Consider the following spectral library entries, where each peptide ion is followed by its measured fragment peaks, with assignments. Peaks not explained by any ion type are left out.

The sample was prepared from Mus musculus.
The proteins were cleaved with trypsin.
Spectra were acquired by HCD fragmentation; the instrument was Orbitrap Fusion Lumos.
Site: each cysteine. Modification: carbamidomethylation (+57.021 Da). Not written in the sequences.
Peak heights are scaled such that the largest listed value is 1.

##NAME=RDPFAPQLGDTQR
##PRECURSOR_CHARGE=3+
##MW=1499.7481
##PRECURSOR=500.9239
#M/Z,Int.,assignment
120.081,0.08,imm. F
175.119,0.11,y1
272.134,0.09,b2
342.678,0.06,b6++
345.182,0.05,y6++
404.225,0.18,y3
449.226,0.18,y8-NH3++
457.738,0.23,y8++
498.252,0.06,b4-H2O
516.259,0.28,b4
519.256,0.08,y4
559.302,0.21,a5
576.274,0.55,y5
587.296,1.00,b5
689.360,0.57,y6
784.408,0.06,a7
800.389,0.13,y7-NH3
812.406,0.35,b7
817.416,0.10,y7
914.476,0.13,y8
//
Confidence: 99%

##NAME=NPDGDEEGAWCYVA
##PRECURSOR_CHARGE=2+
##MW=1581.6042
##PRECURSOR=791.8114
#M/Z,Int.,assignment
133.043,0.13,imm. C(cam)
136.076,1.00,imm. Y
159.092,0.24,imm. W
189.124,0.28,y2
212.103,0.04,b2
235.144,0.16,int. YV-CO
263.140,0.12,int. YV
296.108,0.13,int. CY-CO
324.104,0.10,int. CY
347.119,0.05,int. WC
385.136,0.06,int. PDGD
423.171,0.09,int. CYV
510.184,0.05,int. WCY
643.219,0.05,int. PDGDEE
757.267,0.08,b7
814.286,0.16,b8
867.313,0.09,b9-H2O
868.308,0.16,b9-NH3
885.325,0.68,b9
1053.397,0.07,b10-H2O
1054.382,0.16,b10-NH3
1071.402,0.42,b10
1214.413,0.14,b11-NH3
1231.441,0.41,b11
1377.475,0.09,b12-NH3
1394.490,0.19,b12
//
Confidence: 98%